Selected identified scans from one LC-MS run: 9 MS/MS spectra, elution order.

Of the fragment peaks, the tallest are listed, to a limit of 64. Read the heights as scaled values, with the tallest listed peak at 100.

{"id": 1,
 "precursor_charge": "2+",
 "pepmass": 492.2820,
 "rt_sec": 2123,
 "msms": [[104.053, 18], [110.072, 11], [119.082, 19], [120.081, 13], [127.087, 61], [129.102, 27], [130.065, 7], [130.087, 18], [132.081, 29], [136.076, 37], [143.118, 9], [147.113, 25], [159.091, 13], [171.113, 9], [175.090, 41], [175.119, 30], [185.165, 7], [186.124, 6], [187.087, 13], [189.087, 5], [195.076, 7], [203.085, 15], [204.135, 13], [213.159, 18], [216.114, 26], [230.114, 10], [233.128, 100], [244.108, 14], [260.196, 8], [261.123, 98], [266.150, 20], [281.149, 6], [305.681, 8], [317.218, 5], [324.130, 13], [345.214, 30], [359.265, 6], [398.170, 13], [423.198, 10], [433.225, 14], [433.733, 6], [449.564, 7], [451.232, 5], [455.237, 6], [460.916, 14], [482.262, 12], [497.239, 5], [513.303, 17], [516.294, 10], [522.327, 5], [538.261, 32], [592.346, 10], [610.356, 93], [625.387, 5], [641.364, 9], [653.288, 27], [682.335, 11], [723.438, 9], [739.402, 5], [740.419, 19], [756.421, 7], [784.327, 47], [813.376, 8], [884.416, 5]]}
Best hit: PYIPPAPTK (0.99)
Mods: none; Share of listed intensity explained: 41%; Bond coverage: 5 of 8
Peak labels: y1+ (147.113); y3+ (345.214); y5+ (513.303); y6+ (610.356); y6++ (305.681); y7+ (723.438); b2+ (261.123); y1-H2O+ (129.102); y1-NH3+ (130.087); y6-H2O+ (592.346); a2+ (233.128); internal PPA (266.150); immonium Y (136.076)

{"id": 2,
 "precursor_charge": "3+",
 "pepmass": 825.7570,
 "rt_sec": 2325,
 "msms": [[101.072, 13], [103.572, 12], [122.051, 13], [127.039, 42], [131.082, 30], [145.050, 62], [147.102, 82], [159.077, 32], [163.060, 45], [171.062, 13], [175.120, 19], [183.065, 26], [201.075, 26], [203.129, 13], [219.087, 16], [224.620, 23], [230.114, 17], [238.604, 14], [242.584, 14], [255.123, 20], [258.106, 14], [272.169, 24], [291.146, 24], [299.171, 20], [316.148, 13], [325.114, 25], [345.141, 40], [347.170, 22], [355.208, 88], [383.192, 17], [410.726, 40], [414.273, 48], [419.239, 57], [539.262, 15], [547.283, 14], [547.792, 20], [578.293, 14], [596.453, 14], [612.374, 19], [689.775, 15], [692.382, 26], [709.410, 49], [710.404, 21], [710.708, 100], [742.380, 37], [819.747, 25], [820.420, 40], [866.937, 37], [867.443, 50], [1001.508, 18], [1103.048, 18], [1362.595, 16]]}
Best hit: SAADLGARPPSAGTGAGAEQPPSRPR isolated at M+1 (0.90)
Mods: none; Share of listed intensity explained: 41%; Bond coverage: 9 of 25; Source protein: Fibrocystin-L (CHLRE_07g340450v5, A0A2K3DKH4); Protein's organism: Chlamydomonas reinhardtii
Peak labels: y1+ (175.120); y2+ (272.169); y6+ (709.410); y6++ (355.208); y7++ (419.239); y18++ (866.937); b2+ (159.077); b3+ (230.114); b4+ (345.141); b8+ (742.380); b12++ (547.792); y6-NH3+ (692.382); y7-NH3++ (410.726); b12-NH3++ (539.262); a2+ (131.082); parent-NH3+++ (819.747); immonium Q (101.072); y18++ isotope (867.443)

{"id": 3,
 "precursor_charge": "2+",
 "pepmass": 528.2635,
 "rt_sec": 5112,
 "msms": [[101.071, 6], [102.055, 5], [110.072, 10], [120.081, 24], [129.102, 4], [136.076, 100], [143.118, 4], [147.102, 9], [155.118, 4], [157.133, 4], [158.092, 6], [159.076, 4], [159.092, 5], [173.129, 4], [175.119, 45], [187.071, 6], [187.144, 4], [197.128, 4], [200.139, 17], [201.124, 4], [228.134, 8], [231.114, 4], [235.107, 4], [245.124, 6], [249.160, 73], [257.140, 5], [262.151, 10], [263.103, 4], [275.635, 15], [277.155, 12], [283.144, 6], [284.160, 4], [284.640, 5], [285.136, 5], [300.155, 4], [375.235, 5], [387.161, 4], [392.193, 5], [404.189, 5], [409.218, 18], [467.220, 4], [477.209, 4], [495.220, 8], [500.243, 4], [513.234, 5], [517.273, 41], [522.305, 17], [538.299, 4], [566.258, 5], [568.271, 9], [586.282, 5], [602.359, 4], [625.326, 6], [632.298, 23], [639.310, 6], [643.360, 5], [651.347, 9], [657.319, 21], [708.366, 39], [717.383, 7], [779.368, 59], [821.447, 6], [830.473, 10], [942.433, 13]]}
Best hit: LYFDLNDR (0.99)
Mods: none; Share of listed intensity explained: 56%; Bond coverage: 6 of 7; Source protein: Dynein 14 kDa light chain, flagellar outer arm (Q39591); Protein's organism: Chlamydomonas reinhardtii
Peak labels: y1+ (175.119); y3+ (404.189); y4+ (517.273); y5+ (632.298); y6+ (779.368); y7+ (942.433); b2+ (277.155); y1-NH3+ (158.092); y3-NH3+ (387.161); y4-NH3+ (500.243); a2+ (249.160); internal LN-CO (200.139); internal LN (228.134); internal FD-CO (235.107); internal FD (263.103); immonium F (120.081); immonium Y (136.076)

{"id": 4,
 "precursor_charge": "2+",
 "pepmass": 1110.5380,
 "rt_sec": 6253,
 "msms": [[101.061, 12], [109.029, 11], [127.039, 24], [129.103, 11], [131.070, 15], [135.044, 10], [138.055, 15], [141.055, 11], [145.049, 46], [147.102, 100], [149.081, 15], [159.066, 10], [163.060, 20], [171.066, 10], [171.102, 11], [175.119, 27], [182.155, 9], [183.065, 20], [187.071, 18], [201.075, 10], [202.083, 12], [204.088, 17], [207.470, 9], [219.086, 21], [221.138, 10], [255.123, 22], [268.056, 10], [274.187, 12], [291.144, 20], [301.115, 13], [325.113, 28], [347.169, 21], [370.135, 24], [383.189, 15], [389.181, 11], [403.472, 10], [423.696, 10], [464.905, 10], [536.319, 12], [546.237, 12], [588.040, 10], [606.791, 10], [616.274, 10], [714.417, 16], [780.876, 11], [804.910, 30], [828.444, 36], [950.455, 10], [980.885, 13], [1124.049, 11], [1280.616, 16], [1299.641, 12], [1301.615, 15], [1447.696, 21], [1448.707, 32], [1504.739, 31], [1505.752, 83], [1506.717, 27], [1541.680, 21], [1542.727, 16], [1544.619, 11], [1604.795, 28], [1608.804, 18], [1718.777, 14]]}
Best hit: GENSIDVGPADSAEQNVYVVR isolated at M+1 (0.85) or none of these (0.15)
Mods: none; Share of listed intensity explained: 18%; Bond coverage: 6 of 20; Source protein: Phosphoglycerate mutase-like protein (CHLRE_03g165900v5, A0A2K3DWR3); Protein's organism: Chlamydomonas reinhardtii
Peak labels: y1+ (175.119); y2+ (274.187); y4+ (536.319); y14+ (1504.739); b2+ (187.071); b3+ (301.115); b4-H2O+ (370.135); y14+ isotope (1505.752)

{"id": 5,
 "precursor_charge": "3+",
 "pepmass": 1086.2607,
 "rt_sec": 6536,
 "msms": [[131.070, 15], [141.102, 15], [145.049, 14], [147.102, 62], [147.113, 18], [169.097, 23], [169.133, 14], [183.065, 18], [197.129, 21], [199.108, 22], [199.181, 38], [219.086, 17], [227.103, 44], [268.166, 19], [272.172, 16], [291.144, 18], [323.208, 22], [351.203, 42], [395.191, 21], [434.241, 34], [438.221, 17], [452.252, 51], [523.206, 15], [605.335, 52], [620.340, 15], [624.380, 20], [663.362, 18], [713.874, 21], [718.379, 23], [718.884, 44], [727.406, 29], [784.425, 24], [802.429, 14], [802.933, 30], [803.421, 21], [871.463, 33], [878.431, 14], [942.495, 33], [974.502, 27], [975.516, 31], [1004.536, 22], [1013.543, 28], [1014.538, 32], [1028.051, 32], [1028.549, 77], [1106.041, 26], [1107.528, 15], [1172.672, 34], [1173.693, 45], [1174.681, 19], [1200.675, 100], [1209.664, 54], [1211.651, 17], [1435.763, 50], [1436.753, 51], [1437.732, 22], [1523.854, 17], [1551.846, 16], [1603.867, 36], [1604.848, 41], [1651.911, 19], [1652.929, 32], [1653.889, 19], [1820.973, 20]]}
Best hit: LLPGSRPPGEPVPPGVTPAPEPVAASGPGAGAAGVK isolated at M+2 (0.90)
Mods: none; Share of listed intensity explained: 54%; Bond coverage: 13 of 35; Source protein: Cilia- and flagella-associated protein 74 (CFAP74, D4P3R7); Protein's organism: Chlamydomonas reinhardtii
Peak labels: y1+ (147.113); y9+ (727.406); y10+ (784.425); y11+ (871.463); y12+ (942.495); y13+ (1013.543); y15+ (1209.664); y15++ (605.335); y17+ (1435.763); y17++ (718.379); y19+ (1603.867); y19++ (802.429); y24++ (1028.051); y32++ (1437.732); b6+ (624.380); b10+ (1004.536); b12+ (1200.675); b17+ (1651.911); b21-H2O++ (1014.538); a2+ (199.181); a12+ (1172.672); internal LPG (268.166); internal VPPG (351.203); internal PAPE (395.191); internal PPGVT (452.252); y17++ isotope (718.884); y19++ isotope (802.933); y24++ isotope (1028.549)

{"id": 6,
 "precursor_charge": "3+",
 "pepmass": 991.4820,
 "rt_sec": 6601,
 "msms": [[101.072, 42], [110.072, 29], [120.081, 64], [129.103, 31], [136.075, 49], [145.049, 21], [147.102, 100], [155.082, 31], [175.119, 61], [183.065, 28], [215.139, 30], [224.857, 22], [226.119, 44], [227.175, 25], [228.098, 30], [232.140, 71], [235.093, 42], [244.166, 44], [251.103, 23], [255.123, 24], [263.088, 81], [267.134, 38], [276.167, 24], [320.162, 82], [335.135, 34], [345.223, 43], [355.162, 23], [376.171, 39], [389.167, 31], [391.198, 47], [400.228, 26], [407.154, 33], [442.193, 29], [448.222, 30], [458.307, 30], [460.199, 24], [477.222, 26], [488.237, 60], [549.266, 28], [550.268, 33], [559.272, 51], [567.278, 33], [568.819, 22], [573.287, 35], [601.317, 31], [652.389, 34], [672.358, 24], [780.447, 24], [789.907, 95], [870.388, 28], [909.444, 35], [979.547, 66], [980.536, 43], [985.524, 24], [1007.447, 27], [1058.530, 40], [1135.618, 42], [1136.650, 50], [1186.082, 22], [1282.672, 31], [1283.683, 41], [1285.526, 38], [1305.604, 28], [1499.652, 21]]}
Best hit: GTSPGAESEDALATDQSAFGVAQQGHLLGR isolated at M+2 (0.90)
Mods: none; Share of listed intensity explained: 27%; Bond coverage: 9 of 29; Source protein: Uncharacterized protein (CHLRE_04g216000v5, A0A2K3DTQ6); Protein's organism: Chlamydomonas reinhardtii
Peak labels: y1+ (175.119); y2+ (232.140); y3+ (345.223); y4+ (458.307); y6+ (652.389); y7+ (780.447); y9+ (979.547); y11+ (1135.618); y23++ (1186.082); b3-H2O+ (228.098); internal PGA (226.119); internal PGAE (355.162); internal PGAES (442.193); immonium Q (101.072); immonium H (110.072); immonium F (120.081)

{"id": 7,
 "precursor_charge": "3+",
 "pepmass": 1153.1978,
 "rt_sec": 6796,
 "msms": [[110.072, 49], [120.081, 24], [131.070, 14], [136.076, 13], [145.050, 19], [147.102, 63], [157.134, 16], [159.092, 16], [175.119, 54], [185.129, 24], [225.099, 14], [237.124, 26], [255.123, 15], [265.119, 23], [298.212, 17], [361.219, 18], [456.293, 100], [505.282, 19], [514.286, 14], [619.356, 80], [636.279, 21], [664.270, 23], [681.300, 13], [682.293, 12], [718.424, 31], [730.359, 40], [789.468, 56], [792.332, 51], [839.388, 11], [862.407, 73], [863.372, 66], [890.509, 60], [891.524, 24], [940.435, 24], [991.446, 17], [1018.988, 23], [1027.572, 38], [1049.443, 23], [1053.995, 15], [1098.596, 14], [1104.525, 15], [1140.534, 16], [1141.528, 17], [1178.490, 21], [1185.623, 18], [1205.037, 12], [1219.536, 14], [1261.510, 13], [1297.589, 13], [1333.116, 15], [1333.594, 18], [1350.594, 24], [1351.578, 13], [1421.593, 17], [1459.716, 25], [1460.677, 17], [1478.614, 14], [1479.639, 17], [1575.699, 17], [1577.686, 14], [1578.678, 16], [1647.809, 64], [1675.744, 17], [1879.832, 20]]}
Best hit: TYFDHQAWETAAGVGFTDGGC[Carbamidomethyl]SAHTAVYPALR isolated at M+1 (0.99)
Mods: carbamidomethylation on C21; Share of listed intensity explained: 65%; Bond coverage: 20 of 31; Source protein: Uncharacterized protein (CHLRE_03g212305v5, A0A2K3DZW8); Protein's organism: Chlamydomonas reinhardtii
Peak labels: y1+ (175.119); y4+ (456.293); y5+ (619.356); y6+ (718.424); y7+ (789.468); y8+ (890.509); y9+ (1027.572); y9++ (514.286); y10+ (1098.596); y11+ (1185.623); y14+ (1459.716); y14++ (730.359); y18++ (940.435); y21++ (1053.995); y25++ (1297.589); y26++ (1333.116); b2+ (265.119); b5+ (664.270); b6+ (792.332); b7+ (863.372); b8+ (1049.443); b9+ (1178.490); b11+ (1350.594); b12+ (1421.593); b13+ (1478.614); b14+ (1577.686); y9-H2O++ (505.282); b10-H2O+ (1261.510); a2+ (237.124); a5+ (636.279); internal AL-CO (157.134); internal AL (185.129); immonium H (110.072); immonium F (120.081); immonium Y (136.076); immonium W (159.092); b14+ isotope (1578.678)

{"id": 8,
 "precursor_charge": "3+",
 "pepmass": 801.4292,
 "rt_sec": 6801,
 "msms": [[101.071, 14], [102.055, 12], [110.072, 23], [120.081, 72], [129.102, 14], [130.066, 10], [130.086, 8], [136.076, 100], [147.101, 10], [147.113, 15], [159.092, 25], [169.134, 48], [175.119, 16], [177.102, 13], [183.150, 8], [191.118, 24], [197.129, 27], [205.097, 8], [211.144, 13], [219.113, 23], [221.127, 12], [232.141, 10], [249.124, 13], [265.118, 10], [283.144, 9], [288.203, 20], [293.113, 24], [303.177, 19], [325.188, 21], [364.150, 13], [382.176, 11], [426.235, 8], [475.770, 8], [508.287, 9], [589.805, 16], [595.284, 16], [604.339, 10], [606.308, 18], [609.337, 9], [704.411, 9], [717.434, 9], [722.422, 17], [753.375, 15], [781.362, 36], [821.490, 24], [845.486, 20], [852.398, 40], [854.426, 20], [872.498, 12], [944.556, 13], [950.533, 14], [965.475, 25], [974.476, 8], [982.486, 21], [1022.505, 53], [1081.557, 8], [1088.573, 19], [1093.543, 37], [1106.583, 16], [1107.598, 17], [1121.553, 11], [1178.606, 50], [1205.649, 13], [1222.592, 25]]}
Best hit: ASVLHTLVESSVPVQTFGSDTVK isolated at M+1 (0.99)
Mods: none; Share of listed intensity explained: 36%; Bond coverage: 12 of 22; Source protein: Ion transport domain-containing protein (CHLRE_02g112200v5, A0A2K3E314); Protein's organism: Chlamydomonas reinhardtii
Peak labels: y1+ (147.113); y6+ (606.308); y7+ (753.375); y8+ (854.426); y9+ (982.486); y10+ (1081.557); y11+ (1178.606); y11++ (589.805); b5+ (508.287); b6+ (609.337); b7+ (722.422); b8+ (821.490); b9+ (950.533); b9++ (475.770); y1-H2O+ (129.102); y1-NH3+ (130.086); b7-H2O+ (704.411); b11-H2O+ (1106.583); b12-H2O+ (1205.649); internal PVQ (325.188); internal PVQT (426.235); immonium Q (101.071); immonium E (102.055); immonium H (110.072); immonium F (120.081)

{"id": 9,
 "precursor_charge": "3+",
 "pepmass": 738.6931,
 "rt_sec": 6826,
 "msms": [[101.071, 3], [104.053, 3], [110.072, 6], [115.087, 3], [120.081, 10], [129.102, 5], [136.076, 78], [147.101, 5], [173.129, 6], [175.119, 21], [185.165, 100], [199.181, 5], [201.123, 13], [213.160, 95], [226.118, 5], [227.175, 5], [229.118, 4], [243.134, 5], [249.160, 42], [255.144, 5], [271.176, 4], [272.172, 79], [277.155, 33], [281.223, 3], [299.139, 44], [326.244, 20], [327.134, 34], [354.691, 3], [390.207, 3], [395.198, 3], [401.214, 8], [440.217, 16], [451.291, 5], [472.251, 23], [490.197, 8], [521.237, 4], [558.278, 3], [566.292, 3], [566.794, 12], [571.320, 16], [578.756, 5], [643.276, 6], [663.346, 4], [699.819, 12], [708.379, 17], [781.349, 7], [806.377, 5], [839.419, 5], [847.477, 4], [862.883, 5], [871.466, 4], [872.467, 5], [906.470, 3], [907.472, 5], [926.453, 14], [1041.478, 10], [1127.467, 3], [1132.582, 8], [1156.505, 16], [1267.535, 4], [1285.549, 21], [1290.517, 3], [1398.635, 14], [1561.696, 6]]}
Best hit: VILYYYLEDDSMHVAEPR isolated at M+1 (0.99)
Mods: none; Share of listed intensity explained: 81%; Bond coverage: 16 of 17; Source protein: RIB72 protein (CHLRE_02g091700v5, Q8LKK4); Protein's organism: Chlamydomonas reinhardtii
Peak labels: y1+ (175.119); y2+ (272.172); y3+ (401.214); y4+ (472.251); y5+ (571.320); y6+ (708.379); y6++ (354.691); y7+ (839.419); y8+ (926.453); y9+ (1041.478); y9++ (521.237); y10+ (1156.505); y10++ (578.756); y11+ (1285.549); y11++ (643.276); y12+ (1398.635); y12++ (699.819); y13+ (1561.696); y13++ (781.349); y14++ (862.883); b2+ (213.160); b3+ (326.244); y2-NH3+ (255.144); y5-H2O++ (277.155); y11-H2O+ (1267.535); a2+ (185.165); internal IL-CO (199.181); internal IL (227.175); internal LE (243.134); internal YY-CO (299.139); internal YY (327.134); internal LYY (440.217); internal YYY (490.197); immonium M (104.053); immonium H (110.072); immonium Y (136.076)

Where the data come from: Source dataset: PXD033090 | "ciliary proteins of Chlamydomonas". The specimen is from Chlamydomonas reinhardtii. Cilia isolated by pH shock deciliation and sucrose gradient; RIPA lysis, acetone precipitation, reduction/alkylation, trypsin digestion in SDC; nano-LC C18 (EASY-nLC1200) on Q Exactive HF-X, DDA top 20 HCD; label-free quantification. The sample: strain: 21gr (CC-1690, mt+); genotype: wild type; material: cilia. Proteolytic enzyme: trypsin. The experiment used HCD for fragmentation.